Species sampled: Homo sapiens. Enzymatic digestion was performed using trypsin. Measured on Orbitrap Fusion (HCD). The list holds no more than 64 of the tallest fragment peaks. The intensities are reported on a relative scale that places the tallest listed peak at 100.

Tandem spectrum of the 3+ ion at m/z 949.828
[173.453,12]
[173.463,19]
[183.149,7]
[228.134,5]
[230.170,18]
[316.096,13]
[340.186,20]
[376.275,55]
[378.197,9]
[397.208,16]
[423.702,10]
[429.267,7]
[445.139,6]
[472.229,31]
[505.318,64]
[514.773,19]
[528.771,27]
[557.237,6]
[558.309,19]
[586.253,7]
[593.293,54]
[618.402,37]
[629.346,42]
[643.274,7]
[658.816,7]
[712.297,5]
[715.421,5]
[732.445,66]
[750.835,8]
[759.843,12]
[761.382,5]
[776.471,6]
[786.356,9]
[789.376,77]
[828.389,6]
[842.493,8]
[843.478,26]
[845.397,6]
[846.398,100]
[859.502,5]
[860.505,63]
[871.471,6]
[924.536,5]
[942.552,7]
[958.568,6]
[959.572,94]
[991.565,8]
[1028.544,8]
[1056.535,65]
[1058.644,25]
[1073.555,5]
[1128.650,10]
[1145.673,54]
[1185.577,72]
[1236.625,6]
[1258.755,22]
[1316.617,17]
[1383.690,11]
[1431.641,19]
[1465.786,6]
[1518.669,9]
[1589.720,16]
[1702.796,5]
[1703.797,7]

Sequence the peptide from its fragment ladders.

The precursor appears at m/z 949.828 with charge 3+; its neutral mass is 2846.462 Da.

y ions in order from the C-terminus, measured from water plus a proton (19.018):
y1 376.275: +357.257 = K(+229.16)
y2 505.318: +129.043 = E
y3 618.402: +113.084 = L/I
y4 732.445: +114.043 = N
y5 860.505: +128.060 = Q
y6 959.572: +99.067 = V
y7 1058.644: +99.072 = V
y8 1145.673: +87.029 = S
y9 1258.755: +113.082 = L/I
From the last y ion to the intact peptide (MH+): 1588.71 = an unresolved gap

Beginning at a proton (1.007), read the b ions from the N-terminus:
b2 429.267: +428.260 = perhaps A + Q, after taking off the terminal +229.16 (order unknown)
b3 558.309: +129.042 = E
b4 629.346: +71.037 = A
b5 789.376: +160.030 = C(+57.02)
b6 846.398: +57.022 = G
b8 1056.535: +210.137 = perhaps L/I + P (order unknown)
b9 1185.577: +129.042 = E
b10 1316.617: +131.040 = M
b11 1431.641: +115.024 = D
b12 1518.669: +87.028 = S
b13 1589.720: +71.051 = A
b14 1702.796: +113.076 = L/I

That gives [gap 428.260]EAC(cam)G[gap 210.137]EMDSALSVVQNLEK(tmt); these steps do not settle the rest. Mass does not tell L from I, so L stands for either.

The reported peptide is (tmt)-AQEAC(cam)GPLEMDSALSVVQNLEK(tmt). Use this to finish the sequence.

Gap 428.260 -> (tmt)-AQ (428.259)
Gap 210.137 -> PL (210.137)
Whole peptide: calculated 2846.456 Da, measured 2846.462.

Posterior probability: 99%
Identified fragments:
- 846.398: b6
- 959.572: y6
- 789.376: b5
- 1185.577: b9
- 732.445: y4
- 1056.535: b8
- 505.318: y2
- 860.505: y5
- 376.275: y1
- 1145.673: y8
- 629.346: b4
- 618.402: y3
- 843.478: y5-NH3
- 1058.644: y7
- 1258.755: y9
- 340.186: internal PLE
- 558.309: b3
- 1431.641: b11
- 230.170: tag ion
- 1316.617: b10
- 1589.720: b13
- 397.208: internal GPLE
- 1128.650: y8-NH3
- 1518.669: b12
- 842.493: y5-H2O
- 1028.544: a8
- 942.552: y6-NH3
- 586.253: internal PLEMD
- 429.267: b2
- 1703.797: b14 M+1
- 828.389: b6-H2O
- 1702.796: b14
- 228.134: internal VQ
- 715.421: y4-NH3
- 761.382: a5